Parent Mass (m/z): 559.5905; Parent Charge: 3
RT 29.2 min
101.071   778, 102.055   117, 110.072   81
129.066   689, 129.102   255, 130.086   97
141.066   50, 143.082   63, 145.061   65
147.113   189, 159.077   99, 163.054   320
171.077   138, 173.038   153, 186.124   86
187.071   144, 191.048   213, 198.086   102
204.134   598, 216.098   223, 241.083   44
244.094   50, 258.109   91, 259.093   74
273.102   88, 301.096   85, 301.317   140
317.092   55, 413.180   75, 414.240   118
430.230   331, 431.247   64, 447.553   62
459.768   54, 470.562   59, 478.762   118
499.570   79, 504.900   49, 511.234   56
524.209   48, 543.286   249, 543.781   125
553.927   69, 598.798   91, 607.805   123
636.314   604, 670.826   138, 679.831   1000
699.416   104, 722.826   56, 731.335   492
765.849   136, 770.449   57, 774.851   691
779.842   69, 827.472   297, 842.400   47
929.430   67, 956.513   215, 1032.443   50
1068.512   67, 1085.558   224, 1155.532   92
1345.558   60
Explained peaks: 101.07 a2, 102.06 immonium E, 129.07 b2, 129.10 y1-H2O, 130.09 y1-NH3, 141.07 int. AS-H2O, 145.06 int. SG, 147.11 y1, 159.08 int. AS, 163.05 int. SC-CO, 173.04 int. SC-H2O, 186.12 y2-H2O, 187.07 int. GE, 191.05 int. SC, 198.09 b3-H2O, 204.13 y2, 216.10 b3, 241.08 int. EE-H2O, 258.11 int. EGA, 259.09 int. EE, 301.10 b4-H2O, 414.24 y8 2+, 430.23 y4, 478.76 y9 2+, 543.29 y10 2+, 598.80 y11-H2O 2+, 607.81 y11 2+, 636.31 y12 2+, 670.83 y13-H2O 2+, 679.83 y13 2+, 699.42 y6, 722.83 y14-NH3 2+, 731.34 y14 2+, 765.85 y15-H2O 2+, 770.45 y7, 774.85 y15 2+, 827.47 y8, 956.51 y9, 1085.56 y10
Best candidate: GASCSGEEEGARLPEGK
Est. probability: 0.99
Competing matches: none
Chemical formula: C66H109N21O28S; Precursor mass error: +1.5 ppm; Matched intensity: 84%; Bonds covered: 13 of 16; Protein's organism: Mus musculus; Neutral mass: 1675.750 Da; Residues the ladder does not order: G1-A2, R12-L13, P14-E15

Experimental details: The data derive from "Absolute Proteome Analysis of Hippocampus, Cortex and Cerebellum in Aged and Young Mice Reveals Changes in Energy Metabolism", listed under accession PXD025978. Source species: Mus musculus. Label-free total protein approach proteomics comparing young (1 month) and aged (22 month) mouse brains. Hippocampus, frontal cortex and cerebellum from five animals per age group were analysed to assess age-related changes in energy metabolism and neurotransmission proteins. Conditions of this sample: strain: C57BL/10J; extract: SDS lysate, MED FASP LysC and trypsin digest. Cleaved with trypsin. Mass spectrometer Q Exactive HF, fragmentation HCD.